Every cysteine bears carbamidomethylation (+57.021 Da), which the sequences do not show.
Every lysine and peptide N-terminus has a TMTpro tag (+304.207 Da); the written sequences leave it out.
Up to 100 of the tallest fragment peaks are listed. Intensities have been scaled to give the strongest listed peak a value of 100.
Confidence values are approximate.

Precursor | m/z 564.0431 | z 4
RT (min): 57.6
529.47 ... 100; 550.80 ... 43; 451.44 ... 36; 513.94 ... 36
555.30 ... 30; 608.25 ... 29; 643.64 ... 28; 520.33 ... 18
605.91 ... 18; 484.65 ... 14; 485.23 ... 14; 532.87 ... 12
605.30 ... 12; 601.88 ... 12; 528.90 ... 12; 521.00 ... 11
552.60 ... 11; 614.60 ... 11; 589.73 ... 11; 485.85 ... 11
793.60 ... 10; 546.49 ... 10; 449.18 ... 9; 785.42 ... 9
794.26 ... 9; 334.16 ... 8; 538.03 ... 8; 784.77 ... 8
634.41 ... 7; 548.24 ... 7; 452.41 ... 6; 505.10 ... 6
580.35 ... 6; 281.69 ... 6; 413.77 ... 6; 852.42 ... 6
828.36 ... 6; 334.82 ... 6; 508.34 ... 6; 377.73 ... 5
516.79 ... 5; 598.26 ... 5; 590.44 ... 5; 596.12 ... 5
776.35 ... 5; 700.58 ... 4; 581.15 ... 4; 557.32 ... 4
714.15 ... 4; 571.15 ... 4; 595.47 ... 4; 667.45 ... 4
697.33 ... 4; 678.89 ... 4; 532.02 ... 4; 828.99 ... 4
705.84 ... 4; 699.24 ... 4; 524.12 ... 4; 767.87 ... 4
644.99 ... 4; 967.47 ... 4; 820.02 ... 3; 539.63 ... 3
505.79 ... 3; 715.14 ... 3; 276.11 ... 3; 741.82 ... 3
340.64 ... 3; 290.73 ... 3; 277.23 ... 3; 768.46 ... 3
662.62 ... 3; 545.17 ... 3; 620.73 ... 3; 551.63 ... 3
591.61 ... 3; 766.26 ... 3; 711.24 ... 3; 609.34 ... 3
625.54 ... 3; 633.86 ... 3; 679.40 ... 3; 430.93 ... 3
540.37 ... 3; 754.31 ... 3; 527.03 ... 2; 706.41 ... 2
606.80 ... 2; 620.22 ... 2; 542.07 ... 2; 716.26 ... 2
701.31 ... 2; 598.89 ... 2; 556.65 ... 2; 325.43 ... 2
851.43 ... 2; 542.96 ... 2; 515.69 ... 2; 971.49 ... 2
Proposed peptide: GTSFEAAATSGGSASSEK 99%
Mods: only the fixed ones; Molecular formula: C82[13C]14H155N21[15N]4O36; Monoisotopic mass: 2252.1418 Da; Explained intensity: 28%; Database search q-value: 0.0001; Stretches of unproven order: G1-F4, E5-A7, T9-S10, G11-S15
Explained peaks: 451.44 [y1]; 513.94 [y8^2+]; 608.25 [y10^2+]; 643.64 [y11^2+]; 520.33 [b8^2+]; 485.23 [y7^2+ or b7^2+]; 605.30 [b10-H2O^2+]; 614.60 [b10^2+]; 794.26 [b15^2+]; 334.16 [a1 or y3^2+]; 452.41 [y1 isotope]; 580.35 [y2]; 667.45 [y3]; 697.33 [b4]

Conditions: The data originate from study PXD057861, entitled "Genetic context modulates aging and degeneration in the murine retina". Organism(s): Mus musculus. Sample details: material: retina; mixed conditions: nine mouse strains at 4, 12 and 18 months, both sexes, plus pooled carrier channel. The protein sample was treated with trypsin for digestion. Spectra from Orbitrap Eclipse, fragmentation method CID. Fragment tolerance: 0.5 m/z.